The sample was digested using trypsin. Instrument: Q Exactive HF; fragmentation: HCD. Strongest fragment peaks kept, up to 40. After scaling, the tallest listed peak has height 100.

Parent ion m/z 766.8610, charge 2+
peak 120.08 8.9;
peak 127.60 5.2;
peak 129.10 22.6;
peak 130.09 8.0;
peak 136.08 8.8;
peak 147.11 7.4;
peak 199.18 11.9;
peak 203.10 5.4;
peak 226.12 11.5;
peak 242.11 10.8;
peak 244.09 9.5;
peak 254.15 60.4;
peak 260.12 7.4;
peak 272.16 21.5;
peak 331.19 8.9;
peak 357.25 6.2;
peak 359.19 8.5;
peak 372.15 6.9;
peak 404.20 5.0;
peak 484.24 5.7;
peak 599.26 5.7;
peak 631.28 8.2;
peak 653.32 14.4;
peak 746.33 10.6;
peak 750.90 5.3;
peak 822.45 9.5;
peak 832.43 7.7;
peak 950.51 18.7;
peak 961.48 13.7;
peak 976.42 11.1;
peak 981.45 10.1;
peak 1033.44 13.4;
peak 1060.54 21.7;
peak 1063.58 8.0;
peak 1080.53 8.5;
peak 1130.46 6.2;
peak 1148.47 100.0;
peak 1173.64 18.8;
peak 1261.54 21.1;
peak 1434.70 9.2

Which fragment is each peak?
147.11 y1+ | 484.24 y4+ | 599.26 y5+ | 746.33 y6+ | 976.42 y8+ | 1033.44 y9+ | 1148.47 y10+ | 1261.54 y11+ | 631.28 y11++ | 272.16 b3+ | 129.10 y1-H2O+ | 130.09 y1-NH3+ | 1130.46 y10-H2O+ | 254.15 b3-H2O+ | 120.08 immonium F | 136.08 immonium Y

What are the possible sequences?
- GTLIDGTEFDSSYK: very high

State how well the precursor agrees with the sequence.
The deviation from the calculated m/z of 766.8594 is +2.1 ppm.

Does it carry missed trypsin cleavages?
No, none.

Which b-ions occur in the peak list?
b3.